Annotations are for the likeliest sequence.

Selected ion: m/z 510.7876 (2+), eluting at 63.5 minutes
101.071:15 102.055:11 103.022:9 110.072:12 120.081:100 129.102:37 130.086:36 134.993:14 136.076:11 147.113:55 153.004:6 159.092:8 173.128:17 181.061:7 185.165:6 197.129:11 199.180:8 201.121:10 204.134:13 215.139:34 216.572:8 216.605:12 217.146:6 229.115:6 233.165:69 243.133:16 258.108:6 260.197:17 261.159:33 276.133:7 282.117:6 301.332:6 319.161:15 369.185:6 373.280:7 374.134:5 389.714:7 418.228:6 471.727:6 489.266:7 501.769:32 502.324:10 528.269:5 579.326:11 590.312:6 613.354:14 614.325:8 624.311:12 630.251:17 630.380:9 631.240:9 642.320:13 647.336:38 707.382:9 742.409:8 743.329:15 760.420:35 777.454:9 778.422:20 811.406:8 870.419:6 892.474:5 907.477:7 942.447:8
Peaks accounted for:
F immonium: 120.081
y1-H2O: 129.102
y1-NH3: 130.086
y1: 147.113
y2: 204.134
a2: 233.165
b2: 261.159
y3: 319.161
y4: 418.228
y5: 489.266
y6: 590.312
y7: 647.336
y8-H2O: 742.409
y8: 760.420
What it could be:
1. LFIGTAVDGK	firm
Elemental formula: C47H77N11O14
Monoisotopic mass: 1019.5651 Da
Error: -4.4 ppm
Species: Mus musculus
Observed mass: 1019.561 Da
Order not shown by the fragments: L1-F2
Further peaks fit a co-eluting peptide: QDFQELIK [z=2] - y2 260.197, y3 373.280, y4 502.324, y5 630.380, y6 777.454, y7 892.474

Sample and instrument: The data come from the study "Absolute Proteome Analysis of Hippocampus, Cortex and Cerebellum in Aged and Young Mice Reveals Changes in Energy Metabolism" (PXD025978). The sample was prepared from Mus musculus. Experimental condition: strain: C57BL/10J; extract: SDS lysate, MED FASP LysC and trypsin digest. Cleaved with trypsin. Precursors were fragmented using HCD; instrument: Q Exactive HF.